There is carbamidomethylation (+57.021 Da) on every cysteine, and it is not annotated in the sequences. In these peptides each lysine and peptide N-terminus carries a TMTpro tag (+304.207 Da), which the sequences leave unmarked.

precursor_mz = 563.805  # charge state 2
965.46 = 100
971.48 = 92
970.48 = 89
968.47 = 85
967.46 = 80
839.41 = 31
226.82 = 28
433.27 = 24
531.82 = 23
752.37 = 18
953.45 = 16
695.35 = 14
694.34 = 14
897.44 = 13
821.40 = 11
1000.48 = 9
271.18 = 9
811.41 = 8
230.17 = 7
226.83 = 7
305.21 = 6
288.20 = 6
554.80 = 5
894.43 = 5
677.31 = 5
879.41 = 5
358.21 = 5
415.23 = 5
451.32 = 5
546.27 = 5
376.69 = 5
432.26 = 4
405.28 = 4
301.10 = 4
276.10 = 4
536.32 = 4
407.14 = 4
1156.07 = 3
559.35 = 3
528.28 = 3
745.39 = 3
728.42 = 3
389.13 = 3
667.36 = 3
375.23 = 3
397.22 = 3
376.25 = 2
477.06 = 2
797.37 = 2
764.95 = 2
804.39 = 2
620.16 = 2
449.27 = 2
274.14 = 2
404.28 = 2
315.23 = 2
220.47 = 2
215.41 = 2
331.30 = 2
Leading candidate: QMMGSLR
Estimated confidence: 0.98
Modifications: only the fixed ones; Elemental formula: C40[13C]7H84N12[15N]2O13S2; Organism: Bdellovibrio bacteriovorus; Measured neutral mass: 1125.595 Da; Order taken from the database: L6-R7
Fragment ions:
839.41	b5
433.27	b1
752.37	b4
695.35	b3
694.34	y6
821.40	b5-H2O
271.18	y2-NH3
811.41	a5
305.21	whole tag
288.20	y2
554.80	precursor-H2O²⁺
677.31	y6-NH3
358.21	y3-NH3
415.23	y4-NH3
546.27	y5-NH3
432.26	y4
405.28	a1
276.10	internal-MGS
536.32	a2
407.14	internal-MMGS
667.36	a3
375.23	y3

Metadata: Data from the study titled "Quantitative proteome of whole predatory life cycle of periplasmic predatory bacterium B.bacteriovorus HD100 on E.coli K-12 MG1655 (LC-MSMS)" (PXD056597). The sample material stems from Bdellovibrio bacteriovorus HD100. Sample details: strain: HD100 and K-12 MG1655; material: cell pellet; genotype: wild type; medium: Ca/HEPES buffer. Enzyme used for proteolysis: trypsin. Instrument = Orbitrap Fusion Lumos.